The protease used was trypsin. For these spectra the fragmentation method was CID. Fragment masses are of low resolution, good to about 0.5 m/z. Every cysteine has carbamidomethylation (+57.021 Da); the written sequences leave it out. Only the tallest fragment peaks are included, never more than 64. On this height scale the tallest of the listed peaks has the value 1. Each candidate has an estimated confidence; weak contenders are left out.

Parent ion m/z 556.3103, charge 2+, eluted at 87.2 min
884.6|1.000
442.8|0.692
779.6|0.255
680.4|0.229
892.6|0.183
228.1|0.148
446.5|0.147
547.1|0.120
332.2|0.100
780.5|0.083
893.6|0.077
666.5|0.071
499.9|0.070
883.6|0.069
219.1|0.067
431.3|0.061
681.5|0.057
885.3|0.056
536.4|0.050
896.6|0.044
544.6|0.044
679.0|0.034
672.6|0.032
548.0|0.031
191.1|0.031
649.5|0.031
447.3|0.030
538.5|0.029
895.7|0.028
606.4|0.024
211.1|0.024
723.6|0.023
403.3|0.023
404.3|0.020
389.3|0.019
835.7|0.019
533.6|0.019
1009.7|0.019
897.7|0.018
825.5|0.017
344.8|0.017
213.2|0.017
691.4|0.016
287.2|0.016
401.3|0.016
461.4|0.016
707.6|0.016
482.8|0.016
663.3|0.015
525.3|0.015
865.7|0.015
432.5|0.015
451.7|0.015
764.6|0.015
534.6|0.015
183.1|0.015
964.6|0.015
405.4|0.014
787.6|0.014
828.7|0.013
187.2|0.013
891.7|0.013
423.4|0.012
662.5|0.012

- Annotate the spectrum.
  884.6 y8, 442.8 y8²⁺, 228.1 b2, 446.5 y4, 547.1 parent-H2O²⁺, 332.2 y2, 666.5 b6, 499.9 y9²⁺, 536.4 b5-NH3, 672.6 y6, 649.5 b6-NH3, 447.3 y4 iso1, 211.1 b2-NH3, 723.6 b7

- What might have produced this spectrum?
  INPDLIGGFR[+10.0083], very strong